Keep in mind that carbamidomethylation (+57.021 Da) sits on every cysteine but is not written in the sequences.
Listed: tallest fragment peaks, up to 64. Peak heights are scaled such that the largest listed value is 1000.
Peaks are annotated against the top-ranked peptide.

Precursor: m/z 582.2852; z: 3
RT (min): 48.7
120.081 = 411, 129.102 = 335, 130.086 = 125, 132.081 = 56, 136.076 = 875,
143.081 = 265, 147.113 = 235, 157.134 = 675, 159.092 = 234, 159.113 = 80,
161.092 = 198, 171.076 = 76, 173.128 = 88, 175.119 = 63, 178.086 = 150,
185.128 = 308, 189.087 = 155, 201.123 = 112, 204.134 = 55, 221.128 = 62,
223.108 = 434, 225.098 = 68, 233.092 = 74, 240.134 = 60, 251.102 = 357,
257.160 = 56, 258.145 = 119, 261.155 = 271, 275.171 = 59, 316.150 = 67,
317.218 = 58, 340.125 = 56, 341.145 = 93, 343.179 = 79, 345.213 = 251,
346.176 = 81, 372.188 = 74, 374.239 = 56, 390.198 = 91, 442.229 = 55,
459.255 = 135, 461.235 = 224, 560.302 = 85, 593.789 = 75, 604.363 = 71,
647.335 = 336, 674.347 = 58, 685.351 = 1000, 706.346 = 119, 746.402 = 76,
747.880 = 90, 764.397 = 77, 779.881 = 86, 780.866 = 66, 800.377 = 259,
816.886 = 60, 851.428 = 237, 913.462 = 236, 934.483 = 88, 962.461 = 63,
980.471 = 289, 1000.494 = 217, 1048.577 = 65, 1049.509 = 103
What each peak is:
* 147.11 = y1
* 204.13 = y2
* 261.16 = y3
* 390.20 = y4
* 461.24 = y5
* 560.30 = y6
* 647.34 = y7
* 746.40 = y8
* 934.48 = y10
* 1049.51 = y11
* 593.79 = y12++
* 780.87 = y15++
* 185.13 = b2
* 129.10 = y1-H2O
* 130.09 = y1-NH3
* 372.19 = y4-H2O
* 157.13 = a2
* 240.13 = internal SVA-H2O
* 258.15 = internal SVA
* 340.13 = internal SHD
* 159.09 = immonium W
Putative peptide: LAWTSHDSTVSVAEGGK (fairly confident)
Mods: none; Precursor error: -5.2 ppm; Intensity explained: 33%; Order taken from the database: L1-A2, W3-S5, S8-T9

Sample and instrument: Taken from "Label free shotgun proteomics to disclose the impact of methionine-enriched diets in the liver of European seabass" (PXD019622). The sample comes from Dicentrarchus labrax. Proteolysis was carried out with trypsin. Instrument used: Q Exactive.